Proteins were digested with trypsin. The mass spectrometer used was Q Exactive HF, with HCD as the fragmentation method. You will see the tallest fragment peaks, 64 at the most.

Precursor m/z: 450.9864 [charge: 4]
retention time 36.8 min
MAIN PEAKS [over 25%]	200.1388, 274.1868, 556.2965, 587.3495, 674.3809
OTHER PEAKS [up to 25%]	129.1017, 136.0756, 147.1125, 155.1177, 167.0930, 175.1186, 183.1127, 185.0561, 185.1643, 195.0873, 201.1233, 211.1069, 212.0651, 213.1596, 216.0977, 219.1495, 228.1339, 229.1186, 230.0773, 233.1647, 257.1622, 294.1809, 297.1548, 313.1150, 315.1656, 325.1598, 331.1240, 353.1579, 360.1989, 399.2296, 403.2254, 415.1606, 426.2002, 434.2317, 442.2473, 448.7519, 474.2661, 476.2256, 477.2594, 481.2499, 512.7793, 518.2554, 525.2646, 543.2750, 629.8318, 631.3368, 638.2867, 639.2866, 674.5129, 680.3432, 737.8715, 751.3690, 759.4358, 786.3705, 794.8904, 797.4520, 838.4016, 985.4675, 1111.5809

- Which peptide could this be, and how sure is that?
  1) VLDNTFSAGHKIEDVR, secure

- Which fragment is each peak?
  175.1186: y1
185.1643: a2
213.1596: b2
216.0977: internal-SAG
257.1622: y2-NH3
274.1868: y2
313.1150: internal-DNT-H2O
331.1240: internal-DNT
353.1579: internal-SAGH
448.7519: y7++
477.2594: y8++
512.7793: y9++
518.2554: y4
525.2646: b5-H2O
543.2750: b5
556.2965: y10++
629.8318: y11++
631.3368: y5
680.3432: y12++
759.4358: y6
786.3705: y14-NH3++
794.8904: y14++
1111.5809: y10
Likely also present: NLSLAEVR, 2+, precursor 451.26. Ions: b2 228.1339, b3 315.1656, y4 474.2661, y5 587.3495, y6 674.3809